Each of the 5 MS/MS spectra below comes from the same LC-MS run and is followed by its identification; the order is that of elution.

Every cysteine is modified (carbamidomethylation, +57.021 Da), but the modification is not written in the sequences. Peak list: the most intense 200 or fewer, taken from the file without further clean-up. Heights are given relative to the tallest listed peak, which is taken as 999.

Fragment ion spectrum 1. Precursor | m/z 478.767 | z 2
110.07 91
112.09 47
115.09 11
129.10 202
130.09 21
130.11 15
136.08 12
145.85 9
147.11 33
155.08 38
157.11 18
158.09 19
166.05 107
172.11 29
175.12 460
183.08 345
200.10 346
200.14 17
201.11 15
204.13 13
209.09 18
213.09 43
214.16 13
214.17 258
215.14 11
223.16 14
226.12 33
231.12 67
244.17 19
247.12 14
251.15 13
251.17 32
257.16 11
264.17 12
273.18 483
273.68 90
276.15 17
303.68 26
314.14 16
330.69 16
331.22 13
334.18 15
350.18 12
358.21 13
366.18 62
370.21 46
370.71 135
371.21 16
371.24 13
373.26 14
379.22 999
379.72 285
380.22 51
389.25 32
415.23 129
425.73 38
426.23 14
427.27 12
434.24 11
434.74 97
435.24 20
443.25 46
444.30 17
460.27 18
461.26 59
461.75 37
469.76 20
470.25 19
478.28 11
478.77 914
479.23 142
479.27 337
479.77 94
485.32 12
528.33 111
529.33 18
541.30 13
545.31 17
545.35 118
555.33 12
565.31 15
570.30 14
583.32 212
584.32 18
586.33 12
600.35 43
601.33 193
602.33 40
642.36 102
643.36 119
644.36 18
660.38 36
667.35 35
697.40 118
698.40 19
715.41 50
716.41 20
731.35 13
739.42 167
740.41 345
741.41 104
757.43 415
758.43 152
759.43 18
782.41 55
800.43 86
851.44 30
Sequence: AQPDTLRR
Confidence: high
Intensity explained: 74%
Species: Homo sapiens
Measured neutral mass: 955.519 Da
Order not shown by the fragments: none
Labelled peaks:
379.22	y6^2
478.77	precursor^2
273.18	y4^2
175.12	y1
757.43	y6
200.10	b2
183.08	b2-NH3
740.41	y6-NH3
479.27	precursor^2 13C
379.72	y6^2 13C
583.32	internal PDTLR
739.42	y6-H2O
758.43	y6 13C
370.71	y6-NH3^2
643.36	y5-NH3
545.35	y4
528.33	y4-NH3
741.41	y6-NH3 13C
434.74	y7-NH3^2
479.77	precursor^2 13C2
273.68	y4^2 13C
782.41	b7
380.22	y6^2 13C2
112.09	Imm-R-NH3
370.21	y6-H2O^2
443.25	y7^2
213.09	internal PD
660.38	y5
226.12	internal QP
172.11	a2
435.24	y7-NH3^2 13C
469.76	precursor-H2O^2
470.25	precursor-NH3^2
158.09	y1-NH3
644.36	y5-NH3 13C
759.43	y6 13C2
584.32	internal PDTLR 13C
157.11	y1-H2O
529.33	y4-NH3 13C
444.30	y3
371.21	y6-NH3^2 13C
314.14	internal PDT
330.69	y5^2
201.11	b2 13C
331.22	y2
371.24	internal TLR
264.17	y4-H2O^2
427.27	y3-NH3
215.14	internal TL
434.24	y7-H2O^2

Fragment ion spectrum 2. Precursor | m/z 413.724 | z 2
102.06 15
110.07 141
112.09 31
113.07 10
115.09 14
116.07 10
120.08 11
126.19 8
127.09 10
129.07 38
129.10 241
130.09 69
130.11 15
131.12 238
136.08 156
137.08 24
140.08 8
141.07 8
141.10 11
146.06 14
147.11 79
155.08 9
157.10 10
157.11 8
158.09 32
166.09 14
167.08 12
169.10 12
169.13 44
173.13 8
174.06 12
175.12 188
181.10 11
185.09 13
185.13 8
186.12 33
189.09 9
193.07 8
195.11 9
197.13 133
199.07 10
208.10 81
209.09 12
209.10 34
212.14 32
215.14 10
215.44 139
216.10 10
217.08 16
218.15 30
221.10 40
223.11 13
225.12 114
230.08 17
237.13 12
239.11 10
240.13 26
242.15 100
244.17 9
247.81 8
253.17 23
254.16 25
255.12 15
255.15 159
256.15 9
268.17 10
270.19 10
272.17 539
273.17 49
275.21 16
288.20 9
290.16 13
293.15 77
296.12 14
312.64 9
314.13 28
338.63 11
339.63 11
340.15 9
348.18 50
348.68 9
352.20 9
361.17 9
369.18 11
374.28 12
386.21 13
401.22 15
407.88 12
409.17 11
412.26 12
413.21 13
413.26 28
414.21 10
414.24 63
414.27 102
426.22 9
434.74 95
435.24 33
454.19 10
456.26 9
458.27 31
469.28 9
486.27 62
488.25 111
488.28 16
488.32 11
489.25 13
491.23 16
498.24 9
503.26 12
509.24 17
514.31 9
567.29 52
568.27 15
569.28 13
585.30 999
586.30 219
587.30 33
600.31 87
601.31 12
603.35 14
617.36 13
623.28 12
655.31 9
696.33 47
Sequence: IQPSEPR
Confidence: fairly high
Intensity explained: 52%
Measured neutral mass: 825.433 Da
Order not shown by the fragments: I1-Q2
Labelled peaks:
585.30	y5
272.17	y2
586.30	y5 13C
175.12	y1
255.15	y2-NH3
225.12	b2-NH3
488.25	y4
242.15	b2
293.15	y5^2
567.29	y5-H2O
348.18	y6-H2O^2
273.17	y2 13C
696.33	y6-NH3
587.30	y5 13C2
158.09	y1-NH3
112.09	Imm-R-NH3
314.13	internal PSE
254.16	y2-H2O
217.08	internal SE
568.27	y5-NH3
401.22	y3
102.06	Imm-E
296.12	internal PSE-H2O
185.09	internal PS
489.25	y4 13C
167.08	internal PS-H2O
199.07	internal SE-H2O
157.10	internal PS-CO
256.15	y2-NH3 13C
348.68	y6-H2O^2 13C
189.09	internal SE-CO
157.11	y1-H2O

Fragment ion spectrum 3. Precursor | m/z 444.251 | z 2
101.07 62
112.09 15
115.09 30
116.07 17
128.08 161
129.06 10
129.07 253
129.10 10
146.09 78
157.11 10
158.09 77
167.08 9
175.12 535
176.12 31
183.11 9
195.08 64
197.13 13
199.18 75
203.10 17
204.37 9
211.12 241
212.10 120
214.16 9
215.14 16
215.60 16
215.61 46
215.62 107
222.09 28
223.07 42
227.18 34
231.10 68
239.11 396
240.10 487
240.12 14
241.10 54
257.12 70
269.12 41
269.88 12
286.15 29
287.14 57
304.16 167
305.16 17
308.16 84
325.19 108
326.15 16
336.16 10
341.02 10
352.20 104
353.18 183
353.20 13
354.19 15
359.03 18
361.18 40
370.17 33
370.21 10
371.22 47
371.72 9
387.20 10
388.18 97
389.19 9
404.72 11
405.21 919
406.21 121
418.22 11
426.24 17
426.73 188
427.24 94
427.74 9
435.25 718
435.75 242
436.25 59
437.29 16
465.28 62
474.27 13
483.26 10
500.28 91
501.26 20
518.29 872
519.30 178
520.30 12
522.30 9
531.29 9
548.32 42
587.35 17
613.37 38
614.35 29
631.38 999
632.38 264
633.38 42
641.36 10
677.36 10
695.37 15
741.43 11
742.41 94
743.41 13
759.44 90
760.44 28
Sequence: QQLLTER
Confidence: high
Intensity explained: 79%
Measured neutral mass: 886.487 Da
Order not shown by the fragments: none
Labelled peaks:
631.38	y5
405.21	y3
518.29	y4
435.25	precursor-H2O^2
175.12	y1
240.10	b2-NH3
239.11	b2-H2O
632.38	y5 13C
435.75	precursor-H2O^2 13C
353.18	b3-NH3
519.30	y4 13C
304.16	y2
406.21	y3 13C
352.20	b3-H2O
388.18	y3-NH3
742.41	y6-NH3
500.28	y4-H2O
759.44	y6
158.09	y1-NH3
199.18	internal LL-CO
257.12	b2
231.10	internal TE
101.07	a1
465.28	b4-H2O
436.25	precursor-H2O^2 13C2
287.14	y2-NH3
241.10	b2-NH3 13C
371.22	y6-H2O^2
633.38	y5 13C2
613.37	y5-H2O
227.18	internal LL
176.12	y1 13C
614.35	y5-NH3
286.15	y2-H2O
760.44	y6 13C
501.26	y4-NH3
305.16	y2 13C
203.10	internal TE-CO
215.14	internal LT
695.37	b6-H2O
354.19	b3-NH3 13C
112.09	Imm-R-NH3
240.12	b2-H2O 13C
743.41	y6-NH3 13C
197.13	internal LT-H2O
353.20	b3-H2O 13C
520.30	y4 13C2
741.43	y6-H2O
387.20	y3-H2O
157.11	y1-H2O
370.21	b3
371.72	y6-H2O^2 13C
389.19	y3-NH3 13C

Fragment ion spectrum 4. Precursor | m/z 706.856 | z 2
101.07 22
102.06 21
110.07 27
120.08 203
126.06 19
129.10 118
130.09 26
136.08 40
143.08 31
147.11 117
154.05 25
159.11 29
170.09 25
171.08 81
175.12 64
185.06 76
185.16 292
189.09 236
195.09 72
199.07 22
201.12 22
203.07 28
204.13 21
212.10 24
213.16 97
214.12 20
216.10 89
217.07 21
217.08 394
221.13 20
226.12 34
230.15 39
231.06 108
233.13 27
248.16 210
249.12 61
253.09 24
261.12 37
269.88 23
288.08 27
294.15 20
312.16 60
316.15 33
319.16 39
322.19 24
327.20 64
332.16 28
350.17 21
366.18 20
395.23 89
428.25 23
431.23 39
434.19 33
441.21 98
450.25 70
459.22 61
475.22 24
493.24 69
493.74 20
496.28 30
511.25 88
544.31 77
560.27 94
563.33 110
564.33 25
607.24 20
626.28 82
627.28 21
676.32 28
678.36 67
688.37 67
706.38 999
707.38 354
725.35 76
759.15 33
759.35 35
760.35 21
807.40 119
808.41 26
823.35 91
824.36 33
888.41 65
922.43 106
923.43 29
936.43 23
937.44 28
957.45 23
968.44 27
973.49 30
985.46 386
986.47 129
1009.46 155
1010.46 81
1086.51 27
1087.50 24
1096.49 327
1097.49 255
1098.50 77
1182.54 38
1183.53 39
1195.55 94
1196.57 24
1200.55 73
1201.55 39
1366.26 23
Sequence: LVNTPYVDNSYK
Confidence: high
Intensity explained: 25%
Species: Homo sapiens
Measured neutral mass: 1411.697 Da
Order not shown by the fragments: L1-V2, N9-Y11
Labelled peaks:
985.46	y8
185.16	a2
986.47	y8 13C
129.10	y1-H2O
147.11	y1
213.16	b2
511.25	y4
626.28	y5
725.35	y6
1200.55	y10
493.24	y8^2
688.37	b6
888.41	y7
327.20	b3
136.08	Imm-Y
1183.53	y10-NH3
1201.55	y10 13C
1182.54	y10-H2O
1086.51	y9
968.44	y8-NH3
130.09	y1-NH3
475.22	internal PYVD
1087.50	y9 13C
428.25	b4
627.28	y5 13C
493.74	y8^2 13C

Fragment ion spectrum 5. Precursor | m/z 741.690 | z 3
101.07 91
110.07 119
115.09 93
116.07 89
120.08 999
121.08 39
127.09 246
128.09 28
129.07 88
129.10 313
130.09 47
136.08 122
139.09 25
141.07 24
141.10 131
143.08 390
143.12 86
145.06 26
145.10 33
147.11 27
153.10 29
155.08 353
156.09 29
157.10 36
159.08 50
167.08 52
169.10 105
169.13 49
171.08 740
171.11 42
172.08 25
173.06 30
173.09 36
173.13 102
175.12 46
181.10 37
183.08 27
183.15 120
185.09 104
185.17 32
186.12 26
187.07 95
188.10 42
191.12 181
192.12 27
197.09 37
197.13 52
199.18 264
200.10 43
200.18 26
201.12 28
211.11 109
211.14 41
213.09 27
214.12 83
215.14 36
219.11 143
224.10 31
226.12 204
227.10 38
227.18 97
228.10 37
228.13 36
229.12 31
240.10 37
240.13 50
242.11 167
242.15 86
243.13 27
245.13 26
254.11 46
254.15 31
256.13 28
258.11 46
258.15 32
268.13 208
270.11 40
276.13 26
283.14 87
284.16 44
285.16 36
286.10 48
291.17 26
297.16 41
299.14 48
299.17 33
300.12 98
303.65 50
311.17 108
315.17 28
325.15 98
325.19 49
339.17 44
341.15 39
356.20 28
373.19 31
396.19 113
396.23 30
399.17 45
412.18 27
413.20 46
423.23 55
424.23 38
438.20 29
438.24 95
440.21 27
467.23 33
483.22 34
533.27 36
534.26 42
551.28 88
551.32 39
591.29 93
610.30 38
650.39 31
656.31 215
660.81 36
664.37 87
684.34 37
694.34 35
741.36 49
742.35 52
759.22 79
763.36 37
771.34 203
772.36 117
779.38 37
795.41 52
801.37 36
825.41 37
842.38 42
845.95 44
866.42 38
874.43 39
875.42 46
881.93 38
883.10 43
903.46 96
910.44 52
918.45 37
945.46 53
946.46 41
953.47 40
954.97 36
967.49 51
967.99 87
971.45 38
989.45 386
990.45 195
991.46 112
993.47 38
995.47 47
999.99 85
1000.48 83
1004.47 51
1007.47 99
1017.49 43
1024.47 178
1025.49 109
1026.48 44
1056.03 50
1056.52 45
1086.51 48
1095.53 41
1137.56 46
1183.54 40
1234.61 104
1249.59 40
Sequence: FADTRPWDPLNDMIQFEK
Confidence: high
Intensity explained: 30%
Species: Homo sapiens
Measured neutral mass: 2222.048 Da
Order not shown by the fragments: F1-A2, T4-R5, P6-W7, F16-E17
Labelled peaks:
120.08	Imm-F
989.45	b8
129.10	y1-H2O
771.34	b13-H2O^2
990.45	b8 13C
191.12	a2
1024.47	y8
219.11	b2
1234.61	y10
1007.47	y8-NH3
591.29	b5
101.07	Imm-Q
551.28	y4
664.37	y5
423.23	y3
945.46	y15^2
910.44	y7
795.41	y6
325.19	internal PLN
1086.51	b9
130.09	y1-NH3
1137.56	y9
399.17	internal PWD
534.26	y4-NH3
874.43	b7
121.08	Imm-F 13C
971.45	b8-H2O
684.34	internal PLNDMI
533.27	y4-H2O
258.15	y2-H2O
373.19	internal MIQ
147.11	y1
440.21	internal DPLN
192.12	a2 13C

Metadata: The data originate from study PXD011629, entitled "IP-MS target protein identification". Sample conditions: material: SDS-PAGE gel band of immunoprecipitate; treatment: immunoprecipitation with monoclonal antibody; extract: antibody pull-down, in-gel digest. The digest was prepared with trypsin. Fragmentation used: HCD.